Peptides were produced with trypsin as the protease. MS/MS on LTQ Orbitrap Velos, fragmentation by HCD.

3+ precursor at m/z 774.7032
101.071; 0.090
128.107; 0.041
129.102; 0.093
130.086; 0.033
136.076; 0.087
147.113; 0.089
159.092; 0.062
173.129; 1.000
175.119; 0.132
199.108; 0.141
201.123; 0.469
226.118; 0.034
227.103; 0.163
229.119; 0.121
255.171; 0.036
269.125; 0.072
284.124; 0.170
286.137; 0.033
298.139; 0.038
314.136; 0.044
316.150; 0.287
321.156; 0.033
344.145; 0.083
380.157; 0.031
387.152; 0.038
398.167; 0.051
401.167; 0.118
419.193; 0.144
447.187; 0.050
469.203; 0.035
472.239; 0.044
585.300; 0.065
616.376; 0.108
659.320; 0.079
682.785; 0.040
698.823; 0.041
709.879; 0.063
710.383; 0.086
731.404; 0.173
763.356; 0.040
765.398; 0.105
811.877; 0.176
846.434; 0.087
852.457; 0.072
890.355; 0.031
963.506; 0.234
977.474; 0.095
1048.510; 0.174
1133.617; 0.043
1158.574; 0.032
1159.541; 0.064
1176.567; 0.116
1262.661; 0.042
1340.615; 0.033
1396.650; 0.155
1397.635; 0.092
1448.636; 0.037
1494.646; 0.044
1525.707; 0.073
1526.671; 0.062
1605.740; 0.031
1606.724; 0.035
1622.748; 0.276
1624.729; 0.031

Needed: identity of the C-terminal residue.
K = lysine.

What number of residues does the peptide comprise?
21 residues long.

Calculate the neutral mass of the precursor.
2321.088 Da; that is (m/z − 1.00728) times 3.

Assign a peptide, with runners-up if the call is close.
  TVDLDGVPEGYQAMDDREAIK [0.99]

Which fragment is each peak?
173.129 -> a2, 201.123 -> b2, 316.150 -> b3, 1622.748 -> y14, 811.877 -> y14^2, 1048.510 -> y9, 731.404 -> y6, 284.124 -> internal-PEG, 227.103 -> internal-PE, 1396.650 -> y12, 199.108 -> internal-PE-CO, 229.119 -> internal-DL, 401.167 -> internal-DLDG, 1176.567 -> y10, 616.376 -> y5, 977.474 -> y8, 129.102 -> y1-H2O, 101.071 -> imm(Q), 147.113 -> y1, 846.434 -> y7, 136.076 -> imm(Y), 344.145 -> internal-DLD, 1525.707 -> y13, 1159.541 -> y10-NH3, 447.187 -> internal-PEGY, 698.823 -> y12^2, 763.356 -> y13^2, 298.139 -> b3-H2O, 130.086 -> y1-NH3

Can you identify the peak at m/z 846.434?
The identity of the m/z 846.434 peak is y7: the last 7 residues (DDREAIK), charge 1+.